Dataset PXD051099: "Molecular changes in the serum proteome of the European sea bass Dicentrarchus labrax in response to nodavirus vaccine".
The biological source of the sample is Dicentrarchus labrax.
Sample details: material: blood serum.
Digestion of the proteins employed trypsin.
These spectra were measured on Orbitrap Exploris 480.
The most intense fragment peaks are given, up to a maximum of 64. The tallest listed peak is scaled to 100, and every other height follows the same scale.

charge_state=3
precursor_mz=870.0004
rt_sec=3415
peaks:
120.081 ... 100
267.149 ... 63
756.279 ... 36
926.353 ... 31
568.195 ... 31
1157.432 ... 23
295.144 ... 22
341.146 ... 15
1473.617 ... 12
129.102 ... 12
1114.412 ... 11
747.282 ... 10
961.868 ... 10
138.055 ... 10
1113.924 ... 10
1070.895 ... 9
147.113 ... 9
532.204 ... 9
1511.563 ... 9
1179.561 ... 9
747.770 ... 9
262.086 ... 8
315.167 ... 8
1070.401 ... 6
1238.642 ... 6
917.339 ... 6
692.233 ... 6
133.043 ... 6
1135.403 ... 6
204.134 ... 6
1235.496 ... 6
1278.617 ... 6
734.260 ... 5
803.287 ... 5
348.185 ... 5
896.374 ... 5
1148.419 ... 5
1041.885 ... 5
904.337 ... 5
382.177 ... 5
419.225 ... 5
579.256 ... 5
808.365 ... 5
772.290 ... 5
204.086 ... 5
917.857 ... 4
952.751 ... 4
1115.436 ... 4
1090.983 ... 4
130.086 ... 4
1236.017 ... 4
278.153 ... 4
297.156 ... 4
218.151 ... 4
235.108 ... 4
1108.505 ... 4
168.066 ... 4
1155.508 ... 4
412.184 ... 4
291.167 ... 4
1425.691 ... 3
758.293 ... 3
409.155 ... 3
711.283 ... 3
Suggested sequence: FFSSGC[+57.0215]APGADPSSSFC[+57.0215]TQC[+57.0215]AGSGK, carrying a calcium ion in place of two protons (+37.947 Da) at an undetermined site [0.90]
Measured neutral mass: 2606.979 Da
Annotated peaks: 147.11 y1+, 204.13 y2+, 291.17 y3+, 348.19 y4+, 419.23 y5+, 579.26 y6+, 808.37 y8+, 1473.62 y14+, 926.35 y18++, 961.87 y19++, 1041.89 y20++, 1070.40 y21++, 1113.92 y22++, 1157.43 y23++, 295.14 b2+, 382.18 b3+, 129.10 y1-H2O+, 130.09 y1-NH3+, 917.34 y18-H2O++, 1148.42 y23-H2O++, 267.15 a2+, 235.11 int(FS), 262.09 int(C[+57.0215]T), 297.16 int(APGA), 409.16 int(FC[+57.0215]T), 120.08 immonium F, 133.04 immonium C(cam), 1070.90 y21++ isotope